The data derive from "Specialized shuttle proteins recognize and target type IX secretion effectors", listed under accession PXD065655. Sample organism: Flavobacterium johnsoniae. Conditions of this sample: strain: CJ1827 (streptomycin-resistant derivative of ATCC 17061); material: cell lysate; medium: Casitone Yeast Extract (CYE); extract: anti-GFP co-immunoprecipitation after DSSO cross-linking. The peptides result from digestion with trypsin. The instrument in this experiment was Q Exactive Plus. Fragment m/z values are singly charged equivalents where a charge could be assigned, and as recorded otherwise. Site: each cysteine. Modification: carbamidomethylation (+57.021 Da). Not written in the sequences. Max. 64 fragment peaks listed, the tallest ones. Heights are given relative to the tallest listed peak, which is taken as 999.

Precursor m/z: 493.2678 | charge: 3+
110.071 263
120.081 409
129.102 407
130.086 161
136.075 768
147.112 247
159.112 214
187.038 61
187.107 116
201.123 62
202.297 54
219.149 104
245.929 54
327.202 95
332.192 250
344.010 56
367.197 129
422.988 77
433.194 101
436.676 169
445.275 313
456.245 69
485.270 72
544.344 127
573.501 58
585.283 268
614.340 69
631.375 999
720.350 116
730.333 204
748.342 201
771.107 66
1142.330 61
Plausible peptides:
  (fo)-VKAEEYVSVLGQK (prob. 0.85)
Formula: C66H108N16O22 | Error: -0.6 ppm | Matched intensity: 72% | Protein: DUF541 domain-containing protein (SAMN05444388_11433, A0A1M6XYU0) | Location: 161-173 | Species: Flavobacterium johnsoniae | Measured neutral mass: 1476.782 Da | Residues the ladder does not order: V1-A3, G11-Q12
What each peak is:
110.071 263 ?
120.081 409 ?
129.102 407 y1-H2O
130.086 161 y1-NH3
136.075 768 immonium Y
147.112 247 y1
159.112 214 int VS-CO
187.038 61 ?
187.107 116 int VS
201.123 62 ?
202.297 54 ?
219.149 104 ?
245.929 54 ?
327.202 95 b3
332.192 250 y3
344.010 56 ?
367.197 129 ?
422.988 77 ?
433.194 101 ?
436.676 169 ?
445.275 313 y4
456.245 69 b4
485.270 72 ?
544.344 127 y5
573.501 58 ?
585.283 268 b5
614.340 69 y6-NH3
631.375 999 y6
720.350 116 a6
730.333 204 b6-H2O
748.342 201 b6
771.107 66 ?
1142.330 61 ?